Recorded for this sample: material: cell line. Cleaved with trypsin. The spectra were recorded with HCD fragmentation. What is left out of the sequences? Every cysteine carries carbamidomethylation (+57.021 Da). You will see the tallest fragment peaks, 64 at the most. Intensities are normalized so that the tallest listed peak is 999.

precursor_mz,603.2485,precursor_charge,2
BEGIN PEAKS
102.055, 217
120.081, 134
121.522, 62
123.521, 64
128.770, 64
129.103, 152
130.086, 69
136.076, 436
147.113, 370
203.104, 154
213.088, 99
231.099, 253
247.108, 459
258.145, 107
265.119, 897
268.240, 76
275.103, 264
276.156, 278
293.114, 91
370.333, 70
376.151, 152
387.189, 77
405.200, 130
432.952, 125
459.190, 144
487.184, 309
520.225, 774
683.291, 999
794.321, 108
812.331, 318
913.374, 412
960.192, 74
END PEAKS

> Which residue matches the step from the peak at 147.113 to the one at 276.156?
The gap comes to 129.043. The residue that fits is glutamate (E), residue mass 129.043.

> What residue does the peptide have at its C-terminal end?
Residue: lysine (K).

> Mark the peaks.
147.113: y1
276.156: y2
405.200: y3
520.225: y4
683.291: y5
812.331: y6
913.374: y7
293.114: b2
129.103: y1-H2O
130.086: y1-NH3
258.145: y2-H2O
387.189: y3-H2O
794.321: y6-H2O
275.103: b2-H2O
376.151: b3-H2O
102.055: a1
265.119: a2
203.104: TE-CO internal
213.088: TE-H2O internal
231.099: TE internal
136.076: immonium Y

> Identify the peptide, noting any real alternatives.
  EYTEYN(deam)EEK | very strong

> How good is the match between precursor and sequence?
Against the calculated m/z of 603.2459, the error is +4.4 ppm.

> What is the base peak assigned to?
m/z 683.291 represents y5, namely the last 5 residues (YNEEK), charge 1+.

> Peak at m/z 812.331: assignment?
The signal at m/z 812.331 is annotated y6: the last 6 residues (EYNEEK), charge 1+.

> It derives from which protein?
STAM-binding protein (STAMBP, O95630), residues 117 to 125.